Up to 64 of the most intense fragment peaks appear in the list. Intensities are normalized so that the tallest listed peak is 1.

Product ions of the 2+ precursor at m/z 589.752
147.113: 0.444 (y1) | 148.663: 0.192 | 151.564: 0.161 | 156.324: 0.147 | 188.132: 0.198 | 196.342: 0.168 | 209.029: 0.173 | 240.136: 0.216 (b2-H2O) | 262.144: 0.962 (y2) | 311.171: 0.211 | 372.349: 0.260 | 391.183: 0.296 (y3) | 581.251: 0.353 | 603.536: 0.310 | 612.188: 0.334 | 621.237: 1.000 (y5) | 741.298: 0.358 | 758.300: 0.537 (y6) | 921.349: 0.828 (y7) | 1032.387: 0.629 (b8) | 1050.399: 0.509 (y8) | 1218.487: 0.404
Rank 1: KEYHDDEDK
Estimated probability: 99%
Chemical formula: C49H71N13O21
Explained intensity: 62%
Backbone bonds with an ion: 7 of 8
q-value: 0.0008
Measured neutral mass: 1177.489 Da
Residues whose order the peaks leave open: none

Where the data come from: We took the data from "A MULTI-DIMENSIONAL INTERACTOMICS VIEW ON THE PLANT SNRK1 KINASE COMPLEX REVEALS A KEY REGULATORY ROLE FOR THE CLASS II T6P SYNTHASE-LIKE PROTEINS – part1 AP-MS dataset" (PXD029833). The material is from Arabidopsis thaliana. The proteins underwent trypsin digestion.